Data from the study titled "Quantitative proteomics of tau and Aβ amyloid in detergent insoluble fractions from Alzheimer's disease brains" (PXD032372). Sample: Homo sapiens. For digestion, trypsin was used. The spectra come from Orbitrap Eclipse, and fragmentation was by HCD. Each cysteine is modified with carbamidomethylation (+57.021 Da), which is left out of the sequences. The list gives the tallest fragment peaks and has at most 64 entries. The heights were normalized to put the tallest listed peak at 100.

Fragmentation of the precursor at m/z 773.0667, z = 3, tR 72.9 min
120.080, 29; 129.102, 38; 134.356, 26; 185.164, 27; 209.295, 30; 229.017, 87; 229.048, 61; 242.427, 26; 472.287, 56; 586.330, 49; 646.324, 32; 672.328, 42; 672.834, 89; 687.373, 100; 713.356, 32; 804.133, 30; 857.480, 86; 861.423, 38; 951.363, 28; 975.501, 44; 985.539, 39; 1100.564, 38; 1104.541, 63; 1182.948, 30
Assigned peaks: y4 = 472.287; y5 = 586.330; y6 = 687.373; y8 = 857.480; b9 = 975.501; y9 = 985.539; y10 = 1100.564; b10 = 1104.541
ID: KSETTVESLELDQGLTNPSLR - 90%
Chemical formula: C97H165N27O38; Mass error: -1.1 ppm; Backbone bonds with an ion: 8 of 20; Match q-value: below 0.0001; Protein: Chromodomain-helicase-DNA-binding protein 6 (CHD6, Q8TD26); Measured neutral mass: 2316.178 Da; Order not shown by the fragments: K1-L9, G14-L15, P18-R21